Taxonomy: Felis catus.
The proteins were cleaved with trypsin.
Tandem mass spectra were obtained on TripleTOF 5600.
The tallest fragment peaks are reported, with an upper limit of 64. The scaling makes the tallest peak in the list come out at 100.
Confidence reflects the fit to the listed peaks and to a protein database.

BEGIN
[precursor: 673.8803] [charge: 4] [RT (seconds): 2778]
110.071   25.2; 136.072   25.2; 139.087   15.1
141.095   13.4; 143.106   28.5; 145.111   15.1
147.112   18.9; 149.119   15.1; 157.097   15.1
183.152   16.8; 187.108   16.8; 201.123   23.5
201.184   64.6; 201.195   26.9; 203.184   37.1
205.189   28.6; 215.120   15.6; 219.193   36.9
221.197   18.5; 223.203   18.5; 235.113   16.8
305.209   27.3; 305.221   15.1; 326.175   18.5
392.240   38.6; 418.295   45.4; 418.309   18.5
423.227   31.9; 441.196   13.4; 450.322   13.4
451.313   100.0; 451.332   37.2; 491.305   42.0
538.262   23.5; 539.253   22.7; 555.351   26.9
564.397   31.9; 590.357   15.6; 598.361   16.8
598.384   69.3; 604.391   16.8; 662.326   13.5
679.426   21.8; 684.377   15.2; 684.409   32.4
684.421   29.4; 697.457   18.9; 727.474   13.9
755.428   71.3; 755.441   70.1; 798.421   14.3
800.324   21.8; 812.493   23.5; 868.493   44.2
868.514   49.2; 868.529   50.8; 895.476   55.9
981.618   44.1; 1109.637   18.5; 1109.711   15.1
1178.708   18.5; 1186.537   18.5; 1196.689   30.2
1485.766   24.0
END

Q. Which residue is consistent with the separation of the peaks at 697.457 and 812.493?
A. The distance between the peaks is 115.036, which fits the residue mass of aspartate (D), 115.027.

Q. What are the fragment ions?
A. [(451.313, "y1"), (598.384, "y2"), (697.457, "y3"), (812.493, "y4"), (418.295, "b1"), (555.351, "b2"), (684.409, "b3"), (755.441, "b4"), (868.514, "b5"), (981.618, "b6"), (491.305, "b6++"), (1196.689, "b8"), (441.196, "int. PIDD"), (110.071, "imm H"), (305.209, "whole tag")]

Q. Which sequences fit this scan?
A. [iTRAQ8plex]-IHEAIIQSPPIDDFDVFK[iTRAQ8plex]
ID confidence: confident

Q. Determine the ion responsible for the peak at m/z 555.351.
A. The peak at m/z 555.351 belongs to b2, i.e. the first 2 residues (IH), charge 1+.

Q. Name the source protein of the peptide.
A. Sugar phosphate phosphatase (ARMT1, A0ABI7Y3S6), residues 125 to 142.